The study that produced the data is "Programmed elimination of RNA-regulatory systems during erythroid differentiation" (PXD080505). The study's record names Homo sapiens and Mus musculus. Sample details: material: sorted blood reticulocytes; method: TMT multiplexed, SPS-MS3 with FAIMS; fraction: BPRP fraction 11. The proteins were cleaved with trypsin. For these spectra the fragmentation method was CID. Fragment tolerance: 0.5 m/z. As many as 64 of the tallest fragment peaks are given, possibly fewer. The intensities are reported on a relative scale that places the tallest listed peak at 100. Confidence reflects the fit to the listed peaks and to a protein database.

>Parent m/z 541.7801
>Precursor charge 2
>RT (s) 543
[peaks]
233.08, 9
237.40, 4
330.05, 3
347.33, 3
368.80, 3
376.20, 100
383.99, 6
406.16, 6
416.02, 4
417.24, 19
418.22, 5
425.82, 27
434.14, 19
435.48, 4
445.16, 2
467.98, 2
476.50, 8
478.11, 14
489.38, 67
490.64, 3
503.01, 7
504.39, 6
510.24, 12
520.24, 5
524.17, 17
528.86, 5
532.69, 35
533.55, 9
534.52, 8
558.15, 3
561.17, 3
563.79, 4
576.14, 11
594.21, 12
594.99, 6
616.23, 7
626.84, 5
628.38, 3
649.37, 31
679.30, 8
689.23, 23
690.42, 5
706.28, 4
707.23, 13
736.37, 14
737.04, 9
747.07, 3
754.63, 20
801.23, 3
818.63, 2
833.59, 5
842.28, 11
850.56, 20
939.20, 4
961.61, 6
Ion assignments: 233.08: b2, 330.05: b3-NH3, 368.80: y4++, 376.20: y1, 406.16: a4, 425.82: y5++, 434.14: b4, 489.38: y2, 532.69: precursor-H2O++, 576.14: b5-H2O, 594.21: b5, 649.37: y3, 679.30: a6, 689.23: b6-H2O, 690.42: b6-H2O isotope, 707.23: b6, 736.37: y4, 850.56: y5
Proposed peptides: {"MTNSC[+57.0215]LK[+229.1629]": "very strong"}
Modified residues: carbamidomethylation on C5 and a TMT 6/10/11-plex tag on K7 | Molecular formula: C41[13C]4H80N11[15N]O14S2 | Calculated mass: 1081.5463 Da | Explained intensity: 63% | Precursor neutral mass: 1081.546 Da | Order taken from the database: M1-T2